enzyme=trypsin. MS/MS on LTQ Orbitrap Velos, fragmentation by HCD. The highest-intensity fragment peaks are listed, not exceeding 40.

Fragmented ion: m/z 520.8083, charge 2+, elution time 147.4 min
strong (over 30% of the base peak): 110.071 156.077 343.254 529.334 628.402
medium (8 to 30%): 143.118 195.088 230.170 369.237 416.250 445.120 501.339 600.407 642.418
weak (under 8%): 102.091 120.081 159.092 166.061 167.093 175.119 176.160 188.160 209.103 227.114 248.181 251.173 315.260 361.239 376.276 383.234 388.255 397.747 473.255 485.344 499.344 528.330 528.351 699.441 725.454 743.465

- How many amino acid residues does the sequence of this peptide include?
  Peptide length = 7 residues.

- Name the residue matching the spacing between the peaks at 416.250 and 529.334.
  Between the peaks lies a gap of 113.084, matching leucine or isoleucine (L/I), for which the residue mass is 113.084.

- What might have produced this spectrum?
  [+229.1629]-WLLTAAH
Reliability: 98%
Close rivals: -

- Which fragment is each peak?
  156.077 -> y1, 227.114 -> y2, 416.250 -> b1, 529.334 -> b2, 642.418 -> b3, 743.465 -> b4, 209.103 -> y2-H2O, 725.454 -> b4-H2O, 388.255 -> a1, 501.339 -> a2, 110.071 -> immonium H, 159.092 -> immonium W, 230.170 -> whole tag

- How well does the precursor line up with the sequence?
  Compared with the calculated m/z (520.8082), the error amounts to +0.3 ppm.

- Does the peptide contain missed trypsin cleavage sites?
  No missed cleavages.

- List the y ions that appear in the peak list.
  y1 and y2.